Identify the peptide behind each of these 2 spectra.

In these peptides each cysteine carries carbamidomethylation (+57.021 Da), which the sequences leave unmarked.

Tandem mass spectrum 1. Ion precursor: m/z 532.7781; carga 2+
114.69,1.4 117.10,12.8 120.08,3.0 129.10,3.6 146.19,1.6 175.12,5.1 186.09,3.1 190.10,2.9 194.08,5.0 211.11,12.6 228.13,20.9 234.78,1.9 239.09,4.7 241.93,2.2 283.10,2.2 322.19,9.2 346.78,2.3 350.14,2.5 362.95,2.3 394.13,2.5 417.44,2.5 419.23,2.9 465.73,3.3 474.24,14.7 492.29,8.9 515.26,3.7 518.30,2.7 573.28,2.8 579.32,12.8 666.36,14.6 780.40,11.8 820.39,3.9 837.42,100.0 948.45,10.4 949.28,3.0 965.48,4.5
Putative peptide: VQGNSSGIFR
Posterior probability: 99%
PTMs: none | Monoisotopic mass: 1063.5411 Da | Mass error: +0.6 ppm | Protein: Holliday junction recognition protein (HJURP, Q8NCD3) | Taxon: Homo sapiens | Measured neutral mass: 1063.542 Da | Order not fixed by the main ion series: G7-I8
What each peak is: 120.08 -> imm. F | 175.12 -> y1 | 186.09 -> QG internal | 211.11 -> b2-NH3 | 228.13 -> b2 | 322.19 -> y2 | 474.24 -> y9-H2O++ | 492.29 -> y4 | 579.32 -> y5 | 666.36 -> y6 | 780.40 -> y7 | 820.39 -> y8-NH3 | 837.42 -> y8 | 948.45 -> y9-NH3 | 965.48 -> y9

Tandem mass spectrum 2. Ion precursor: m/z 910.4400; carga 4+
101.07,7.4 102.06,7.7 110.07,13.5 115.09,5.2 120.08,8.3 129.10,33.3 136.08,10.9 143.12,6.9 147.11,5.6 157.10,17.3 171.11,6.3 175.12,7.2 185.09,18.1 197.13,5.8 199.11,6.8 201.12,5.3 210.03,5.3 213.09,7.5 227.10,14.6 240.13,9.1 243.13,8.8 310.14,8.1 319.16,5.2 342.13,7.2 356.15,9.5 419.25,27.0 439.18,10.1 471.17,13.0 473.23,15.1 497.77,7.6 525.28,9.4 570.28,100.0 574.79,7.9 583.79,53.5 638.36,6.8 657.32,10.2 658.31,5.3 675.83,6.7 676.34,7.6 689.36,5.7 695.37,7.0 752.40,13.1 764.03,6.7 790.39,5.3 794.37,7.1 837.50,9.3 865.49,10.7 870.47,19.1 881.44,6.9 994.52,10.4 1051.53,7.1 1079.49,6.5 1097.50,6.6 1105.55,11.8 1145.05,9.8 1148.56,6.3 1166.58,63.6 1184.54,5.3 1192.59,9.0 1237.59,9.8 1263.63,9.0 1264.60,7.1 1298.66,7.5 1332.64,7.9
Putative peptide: [Gln->pyro-Glu]-QRKELGGLEGDPSPEEDEGIQKASPLTHSPPDEL
Posterior probability: 90%
PTMs: cyclisation to pyroglutamate on the N-terminus | Monoisotopic mass: 3637.7384 Da | Mass error: -2.1 ppm | Protein: Protein canopy homolog 3 (CNPY3, Q9BT09) | Taxon: Homo sapiens | Measured neutral mass: 3637.731 Da | Order not fixed by the main ion series: Q1-E4, P14-A23, P25-T27, H28-S29, P31-L34
What each peak is: 101.07 -> imm. Q | 102.06 -> imm. E | 110.07 -> imm. H | 143.12 -> LG-CO internal | 157.10 -> PS-CO internal | 171.11 -> LG internal | 185.09 -> PS internal | 199.11 -> PE-CO internal | 213.09 -> DP internal | 227.10 -> PE internal | 243.13 -> y2-H2O | 310.14 -> PPD internal | 342.13 -> PDE internal | 356.15 -> PEE internal | 439.18 -> PPDE internal | 471.17 -> PEED internal | 473.23 -> y4 | 497.77 -> b9++ | 525.28 -> b4 | 570.28 -> y5 | 574.79 -> b11-H2O++ | 583.79 -> b11++ | 638.36 -> b5 | 675.83 -> b13++ | 676.34 -> b13++ isotope | 695.37 -> b6 | 752.40 -> b7 | 794.37 -> y7 | 865.49 -> b8 | 994.52 -> b9 | 1051.53 -> b10 | 1105.55 -> y10 | 1145.05 -> y21++ | 1148.56 -> b11-H2O | 1166.58 -> b11 | 1192.59 -> y11 | 1263.63 -> b12 | 1332.64 -> b13-H2O

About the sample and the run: Sample origin: Homo sapiens. Note that fragmentation was by HCD.